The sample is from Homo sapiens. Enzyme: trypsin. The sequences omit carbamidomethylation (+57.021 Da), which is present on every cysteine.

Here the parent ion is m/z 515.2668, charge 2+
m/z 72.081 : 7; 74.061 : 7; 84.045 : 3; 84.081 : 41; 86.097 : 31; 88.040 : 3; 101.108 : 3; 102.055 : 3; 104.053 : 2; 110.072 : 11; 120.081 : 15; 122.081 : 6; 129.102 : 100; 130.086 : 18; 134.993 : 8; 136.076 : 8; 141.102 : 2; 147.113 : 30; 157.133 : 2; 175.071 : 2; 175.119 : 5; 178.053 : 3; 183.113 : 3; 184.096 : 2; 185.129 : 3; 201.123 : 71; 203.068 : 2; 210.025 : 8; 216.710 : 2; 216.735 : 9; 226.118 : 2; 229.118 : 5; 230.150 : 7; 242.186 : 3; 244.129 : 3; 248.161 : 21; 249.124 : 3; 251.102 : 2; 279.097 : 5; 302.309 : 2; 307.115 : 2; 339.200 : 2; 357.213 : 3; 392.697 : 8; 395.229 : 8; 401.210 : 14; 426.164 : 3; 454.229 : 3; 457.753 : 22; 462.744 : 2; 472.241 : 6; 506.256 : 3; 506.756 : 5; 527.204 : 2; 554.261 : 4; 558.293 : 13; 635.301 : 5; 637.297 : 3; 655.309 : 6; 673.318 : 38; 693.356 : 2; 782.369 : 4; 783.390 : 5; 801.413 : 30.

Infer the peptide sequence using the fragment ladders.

A precursor at m/z 515.2668 with charge 2+ means a neutral mass of 1028.519 Da.

The y-ion series, read from the C-terminus, with a start of 19.018 (water plus a proton):
y1 147.113: +128.095 = K
y2 248.161: +101.048 = T
y3 395.229: +147.068 = F
y4 558.293: +163.064 = Y
y5 673.318: +115.025 = D
y6 801.413: +128.095 = K
What remains between the final y ion and the whole peptide (MH+)? 228.11 = a gap that may be D + L/I, or E + V (this step gives no order)

Here is the b series, read from the N-terminus and starting from a proton (1.007):
b2 229.118: +228.111 = a gap that may be D + L/I, or E + V, or M + P (this step gives no order)
b3 357.213: +128.095 = K
b4 472.241: +115.028 = D
b5 635.301: +163.060 = Y
b6 782.369: +147.068 = F
Interval from the last b ion to the full peptide (MH+ less H2O): 229.15 = a gap that may be K + T (this step gives no order)

From these steps alone: [228.111]KDYFTK.

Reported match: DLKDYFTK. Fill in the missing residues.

Gap 228.111 -> DL (228.111)
The whole peptide comes to 1028.518 Da, against 1028.519 measured.

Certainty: 0.99
Fragment annotation:
74.061,T immonium
84.081,K-NH3 immonium
86.097,L/I immonium
88.040,a1
101.108,K immonium
120.081,F immonium
129.102,y1-H2O
130.086,y1-NH3
136.076,Y immonium
147.113,y1
201.123,a2
229.118,b2
230.150,y2-H2O
242.186,int LK
244.129,int KD
248.161,y2
249.124,int FT
251.102,int DY-CO
279.097,int DY
339.200,b3-H2O
357.213,b3
392.697,y6-NH3++
395.229,y3
401.210,y6++
426.164,int DYF
454.229,b4-H2O
457.753,y7++
472.241,b4
506.256,parent-H2O++
506.756,parent-NH3++
554.261,int KDYF
558.293,y4
635.301,b5
655.309,y5-H2O
673.318,y5
782.369,b6
801.413,y6